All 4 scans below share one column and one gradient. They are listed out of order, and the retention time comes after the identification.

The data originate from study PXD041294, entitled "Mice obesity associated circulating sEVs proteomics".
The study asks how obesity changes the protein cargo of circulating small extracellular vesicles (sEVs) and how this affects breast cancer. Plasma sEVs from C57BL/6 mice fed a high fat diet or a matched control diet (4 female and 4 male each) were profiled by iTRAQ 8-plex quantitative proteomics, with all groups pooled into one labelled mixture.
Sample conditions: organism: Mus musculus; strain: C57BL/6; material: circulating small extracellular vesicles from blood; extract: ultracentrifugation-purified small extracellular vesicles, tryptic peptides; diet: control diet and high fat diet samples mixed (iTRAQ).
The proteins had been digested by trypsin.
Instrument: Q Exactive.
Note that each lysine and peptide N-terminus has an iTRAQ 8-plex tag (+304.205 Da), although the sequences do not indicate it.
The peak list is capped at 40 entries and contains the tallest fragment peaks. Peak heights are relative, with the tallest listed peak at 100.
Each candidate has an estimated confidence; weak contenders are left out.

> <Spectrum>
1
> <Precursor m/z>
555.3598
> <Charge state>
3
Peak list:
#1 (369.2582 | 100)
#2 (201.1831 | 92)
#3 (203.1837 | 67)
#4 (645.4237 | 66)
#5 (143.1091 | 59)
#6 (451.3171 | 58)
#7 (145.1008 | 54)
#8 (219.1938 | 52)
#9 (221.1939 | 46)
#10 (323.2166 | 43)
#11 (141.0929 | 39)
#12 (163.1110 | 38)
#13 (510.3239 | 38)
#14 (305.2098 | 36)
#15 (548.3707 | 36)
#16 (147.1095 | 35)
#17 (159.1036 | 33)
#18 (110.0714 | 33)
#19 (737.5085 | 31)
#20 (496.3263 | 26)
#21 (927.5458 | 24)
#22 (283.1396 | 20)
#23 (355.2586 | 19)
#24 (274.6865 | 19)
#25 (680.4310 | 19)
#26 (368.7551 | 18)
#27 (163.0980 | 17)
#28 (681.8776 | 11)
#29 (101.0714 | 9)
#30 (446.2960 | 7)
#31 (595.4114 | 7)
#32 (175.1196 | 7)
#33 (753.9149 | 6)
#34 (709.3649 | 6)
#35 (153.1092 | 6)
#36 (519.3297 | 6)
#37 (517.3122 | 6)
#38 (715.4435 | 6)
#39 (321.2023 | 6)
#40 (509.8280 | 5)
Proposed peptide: KPGQPPK - 95%
Identified fragments:
- y1+, 451.3171
- y2+, 548.3707
- y2++, 274.6865
- y3+, 645.4237
- y3++, 323.2166
- y6+, 927.5458
- b1+, 737.5085
- b1++, 369.2582
- b3++, 446.2960
- b4++, 510.3239
- internal PGQ, 283.1396
- Q immonium, 101.0714
- intact tag, 305.2098
Retention time: 15.1 min

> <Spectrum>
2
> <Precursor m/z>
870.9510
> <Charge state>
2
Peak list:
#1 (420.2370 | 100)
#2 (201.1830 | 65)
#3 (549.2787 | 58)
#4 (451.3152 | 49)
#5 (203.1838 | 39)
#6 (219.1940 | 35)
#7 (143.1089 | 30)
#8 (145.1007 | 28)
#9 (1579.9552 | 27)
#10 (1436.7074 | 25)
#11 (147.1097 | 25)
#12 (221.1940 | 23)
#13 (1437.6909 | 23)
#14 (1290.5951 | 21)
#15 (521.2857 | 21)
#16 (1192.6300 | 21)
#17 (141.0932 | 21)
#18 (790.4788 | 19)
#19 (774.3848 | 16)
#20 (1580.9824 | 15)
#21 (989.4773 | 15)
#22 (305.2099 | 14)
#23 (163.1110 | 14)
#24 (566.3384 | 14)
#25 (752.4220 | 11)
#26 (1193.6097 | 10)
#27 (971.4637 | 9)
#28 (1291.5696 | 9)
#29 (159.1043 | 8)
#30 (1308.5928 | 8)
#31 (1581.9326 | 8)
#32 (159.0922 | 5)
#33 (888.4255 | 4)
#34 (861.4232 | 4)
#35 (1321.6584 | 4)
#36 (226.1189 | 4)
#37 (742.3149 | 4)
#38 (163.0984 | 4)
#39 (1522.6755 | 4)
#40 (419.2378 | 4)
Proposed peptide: DEPQSQWDK - 99%
Identified fragments:
- y1+, 451.3152
- y2+, 566.3384
- y3+, 752.4220
- y7+, 1192.6300
- y8+, 1321.6584
- b1+, 420.2370
- b2+, 549.2787
- b4+, 774.3848
- b5+, 861.4232
- b6+, 989.4773
- b8+, 1290.5951
- b6-H2O+, 971.4637
- a2+, 521.2857
- internal PQ, 226.1189
- internal PQSQWD, 742.3149
- W immonium, 159.0922
- intact tag, 305.2099
Retention time: 19.1 min

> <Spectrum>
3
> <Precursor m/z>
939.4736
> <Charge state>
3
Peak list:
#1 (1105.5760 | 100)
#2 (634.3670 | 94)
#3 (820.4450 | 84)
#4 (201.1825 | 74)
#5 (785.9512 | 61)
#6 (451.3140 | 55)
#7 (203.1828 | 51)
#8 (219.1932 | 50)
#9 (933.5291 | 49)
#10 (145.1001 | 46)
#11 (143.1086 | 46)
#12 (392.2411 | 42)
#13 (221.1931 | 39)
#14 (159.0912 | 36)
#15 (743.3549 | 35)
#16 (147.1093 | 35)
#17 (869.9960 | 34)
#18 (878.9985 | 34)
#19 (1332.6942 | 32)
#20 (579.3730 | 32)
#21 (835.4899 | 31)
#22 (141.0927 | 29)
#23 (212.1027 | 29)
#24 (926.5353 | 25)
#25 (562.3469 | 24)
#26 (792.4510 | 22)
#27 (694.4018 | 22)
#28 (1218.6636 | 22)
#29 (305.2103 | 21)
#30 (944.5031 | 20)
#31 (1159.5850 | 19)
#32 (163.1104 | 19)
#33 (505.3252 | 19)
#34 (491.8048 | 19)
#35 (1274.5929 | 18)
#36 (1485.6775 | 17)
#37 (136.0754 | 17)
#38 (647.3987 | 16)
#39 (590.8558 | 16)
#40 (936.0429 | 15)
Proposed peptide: SLEWIGDINPNNGGTSYN[+0.9840]QK - 98%
Identified fragments:
- y1+, 451.3140
- y2+, 579.3730
- y3+, 694.4018
- y5+, 944.5031
- y8+, 1159.5850
- b1+, 392.2411
- b2+, 505.3252
- b3+, 634.3670
- b4+, 820.4450
- b5+, 933.5291
- b7+, 1105.5760
- b8+, 1218.6636
- b9+, 1332.6942
- y2-NH3+, 562.3469
- a4+, 792.4510
- internal NP, 212.1027
- Y immonium, 136.0754
- W immonium, 159.0912
- intact tag, 305.2103
Retention time: 43.0 min

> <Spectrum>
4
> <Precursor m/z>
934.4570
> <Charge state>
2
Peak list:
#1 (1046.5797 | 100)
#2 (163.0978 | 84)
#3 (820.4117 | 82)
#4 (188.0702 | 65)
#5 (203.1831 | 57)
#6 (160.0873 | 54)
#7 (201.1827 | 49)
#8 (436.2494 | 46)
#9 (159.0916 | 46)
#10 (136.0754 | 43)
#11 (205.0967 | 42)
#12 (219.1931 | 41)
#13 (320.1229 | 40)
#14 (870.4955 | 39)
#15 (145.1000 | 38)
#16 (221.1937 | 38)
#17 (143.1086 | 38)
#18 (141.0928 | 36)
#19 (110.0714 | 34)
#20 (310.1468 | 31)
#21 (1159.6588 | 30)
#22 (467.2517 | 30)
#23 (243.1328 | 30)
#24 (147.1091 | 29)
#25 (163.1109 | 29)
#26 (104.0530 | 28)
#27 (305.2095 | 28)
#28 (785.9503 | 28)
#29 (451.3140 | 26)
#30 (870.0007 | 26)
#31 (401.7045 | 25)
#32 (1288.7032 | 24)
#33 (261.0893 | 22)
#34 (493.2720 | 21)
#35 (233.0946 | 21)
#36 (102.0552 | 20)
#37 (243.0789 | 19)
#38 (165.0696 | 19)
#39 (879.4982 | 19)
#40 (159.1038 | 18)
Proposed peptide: MGPTELLIEMEDW - 99%
Identified fragments:
- y1+, 205.0967
- y2+, 320.1229
- b1+, 436.2494
- b2+, 493.2720
- b5+, 820.4117
- b7+, 1046.5797
- b8+, 1159.6588
- b9+, 1288.7032
- E immonium, 102.0552
- M immonium, 104.0530
- W immonium, 159.0916
- intact tag, 305.2095
Retention time: 53.2 min